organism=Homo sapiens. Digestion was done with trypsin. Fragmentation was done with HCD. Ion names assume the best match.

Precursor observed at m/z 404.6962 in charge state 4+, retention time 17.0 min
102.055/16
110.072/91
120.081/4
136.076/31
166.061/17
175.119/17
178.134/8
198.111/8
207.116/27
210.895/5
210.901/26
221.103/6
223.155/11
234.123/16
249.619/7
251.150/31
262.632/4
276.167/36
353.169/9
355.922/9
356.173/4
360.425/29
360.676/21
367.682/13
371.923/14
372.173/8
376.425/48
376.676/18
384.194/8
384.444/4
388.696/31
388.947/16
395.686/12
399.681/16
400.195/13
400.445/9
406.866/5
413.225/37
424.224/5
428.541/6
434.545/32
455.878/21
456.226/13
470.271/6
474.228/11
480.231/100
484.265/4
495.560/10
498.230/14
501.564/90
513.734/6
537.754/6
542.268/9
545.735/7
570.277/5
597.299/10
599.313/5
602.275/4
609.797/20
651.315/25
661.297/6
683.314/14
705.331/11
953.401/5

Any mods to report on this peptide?
Yes, namely oxidation on M3.

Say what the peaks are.
y1 (175.12); y2 (276.17); y3 (413.23); y3²⁺ (207.12); y4 (542.27); y5 (705.33); y5²⁺ (353.17); y9²⁺ (609.80); y9³⁺ (406.87); y10²⁺ (683.31); y10³⁺ (455.88); y11³⁺ (501.56); y11⁴⁺ (376.43); b2 (251.15); b7²⁺ (456.23); b8²⁺ (537.75); b9²⁺ (602.28); y3-H2O²⁺ (198.11); y4-H2O²⁺ (262.63); y10-CH4SO²⁺ (651.32); a2 (223.16); p-CH4SO⁴⁺ (388.70); p-H2O⁴⁺ (400.20); imm(E) (102.06); imm(H) (110.07); imm(Y) (136.08); y11⁴⁺ 13C (376.68); p-CH4SO⁴⁺ 13C (388.95); p-H2O⁴⁺ 13C (400.45)

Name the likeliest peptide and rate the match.
- LHM[Oxidation]LREDYEHTR (confidence 0.99)